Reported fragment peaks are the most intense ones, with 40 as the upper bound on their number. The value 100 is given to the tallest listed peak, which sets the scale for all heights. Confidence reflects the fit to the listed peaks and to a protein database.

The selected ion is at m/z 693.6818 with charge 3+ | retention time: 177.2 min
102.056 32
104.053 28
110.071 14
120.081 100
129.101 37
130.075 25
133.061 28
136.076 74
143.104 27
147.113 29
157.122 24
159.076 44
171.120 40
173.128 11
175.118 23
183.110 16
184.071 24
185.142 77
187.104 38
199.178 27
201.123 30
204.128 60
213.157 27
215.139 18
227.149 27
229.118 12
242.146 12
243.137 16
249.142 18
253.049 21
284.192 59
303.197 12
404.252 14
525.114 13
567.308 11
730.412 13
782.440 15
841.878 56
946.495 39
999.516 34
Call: LGIIC[Methylthio]MEDVIHEIYTVGK
How sure: 0.90
Could also be: -
Modifications: methylthio (MMTS) blocking on C5
Formula: C92H151N21O27S3
Share of listed intensity explained: 37%
Bonds covered: 7 of 17
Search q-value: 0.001
Protein match: Large ribosomal subunit protein uL30 (RPL7, Q5ZJ56)
Protein positions: 180-197
Neutral mass: 2078.024 Da
Matched peaks: 102.06 (E immonium), 104.05 (M immonium), 110.07 (H immonium), 129.10 (y1-H2O+), 136.08 (Y immonium), 147.11 (y1+), 187.10 (y2-NH3+), 284.19 (b3+), 303.20 (y3+), 404.25 (y4+), 525.11 (internal C[Methylthio]MED), 567.31 (y5+), 841.88 (y14++), 946.50 (y8+)

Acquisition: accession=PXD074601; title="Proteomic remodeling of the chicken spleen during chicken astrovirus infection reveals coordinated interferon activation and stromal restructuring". Organism: Gallus gallus. The proteins had been digested by trypsin. Instrument of acquisition: Q Exactive.